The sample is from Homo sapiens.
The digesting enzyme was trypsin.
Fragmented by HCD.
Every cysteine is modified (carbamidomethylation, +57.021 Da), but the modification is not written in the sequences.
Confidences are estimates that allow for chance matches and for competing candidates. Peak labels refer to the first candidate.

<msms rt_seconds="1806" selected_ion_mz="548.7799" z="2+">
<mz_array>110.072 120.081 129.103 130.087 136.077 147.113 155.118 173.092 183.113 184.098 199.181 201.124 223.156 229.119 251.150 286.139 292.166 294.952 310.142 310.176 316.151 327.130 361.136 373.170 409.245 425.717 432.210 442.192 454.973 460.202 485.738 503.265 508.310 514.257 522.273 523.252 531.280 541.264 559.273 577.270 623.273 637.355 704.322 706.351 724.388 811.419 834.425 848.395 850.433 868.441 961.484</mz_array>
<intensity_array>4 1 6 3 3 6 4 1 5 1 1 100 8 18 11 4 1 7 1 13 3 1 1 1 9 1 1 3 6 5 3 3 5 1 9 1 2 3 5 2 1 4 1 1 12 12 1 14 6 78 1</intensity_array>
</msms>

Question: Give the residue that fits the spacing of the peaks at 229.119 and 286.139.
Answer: The difference is 57.020, which corresponds to glycine (G), residue mass 57.021.

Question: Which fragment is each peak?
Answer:
- 147.11: y1
- 310.18: y2
- 409.25: y3
- 508.31: y4
- 637.36: y5
- 724.39: y6
- 811.42: y7
- 868.44: y8
- 229.12: b2
- 286.14: b3
- 373.17: b4
- 460.20: b5
- 129.10: y1-H2O
- 130.09: y1-NH3
- 292.17: y2-H2O
- 850.43: y8-H2O
- 425.72: y8-H2O 2+
- 442.19: b5-H2O
- 201.12: a2
- 432.21: a5
- 316.15: int(SEV)
- 361.14: int(GSSE)
- 136.08: imm(Y)

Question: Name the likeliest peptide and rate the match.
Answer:
* N[+0.9840]LGSSEVVYK (0.99)

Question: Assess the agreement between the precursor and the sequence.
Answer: theoretical_mz=548.7797; error=+0.4 ppm.